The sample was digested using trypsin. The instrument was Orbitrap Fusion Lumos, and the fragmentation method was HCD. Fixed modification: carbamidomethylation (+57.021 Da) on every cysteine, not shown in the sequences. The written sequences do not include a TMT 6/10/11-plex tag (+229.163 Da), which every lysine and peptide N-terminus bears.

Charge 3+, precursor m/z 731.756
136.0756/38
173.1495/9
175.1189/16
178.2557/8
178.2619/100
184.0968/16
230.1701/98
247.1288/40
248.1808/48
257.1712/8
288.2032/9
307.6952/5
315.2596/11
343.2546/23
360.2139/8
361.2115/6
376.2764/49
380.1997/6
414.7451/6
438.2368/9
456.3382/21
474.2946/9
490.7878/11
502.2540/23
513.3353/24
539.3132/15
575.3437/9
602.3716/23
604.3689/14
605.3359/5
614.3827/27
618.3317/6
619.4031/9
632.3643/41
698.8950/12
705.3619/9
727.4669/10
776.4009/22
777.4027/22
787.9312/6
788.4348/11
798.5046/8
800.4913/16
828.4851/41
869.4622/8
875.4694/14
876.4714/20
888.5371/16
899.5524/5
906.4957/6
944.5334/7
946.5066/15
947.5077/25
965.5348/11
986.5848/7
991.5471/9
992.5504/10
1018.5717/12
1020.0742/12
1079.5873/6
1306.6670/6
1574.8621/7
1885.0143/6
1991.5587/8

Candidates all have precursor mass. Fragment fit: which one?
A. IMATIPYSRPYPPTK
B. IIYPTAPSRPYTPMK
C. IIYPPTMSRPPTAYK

B; IIYPTAPSRPYTPMK. Matched b and y ions stand at 3 for A, 10 for B and 7 for C.

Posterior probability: 99%
Fragment assignments: 136.0756 (imm(Y)) | 230.1701 (whole tag) | 315.2596 (a1) | 343.2546 (b1) | 376.2764 (y1) | 456.3382 (b2) | 604.3689 (y3) | 619.4031 (b3) | 787.9312 (y12++) | 869.4622 (y13++) | 888.5371 (b6) | 965.5348 (y6) | 1574.8621 (y12)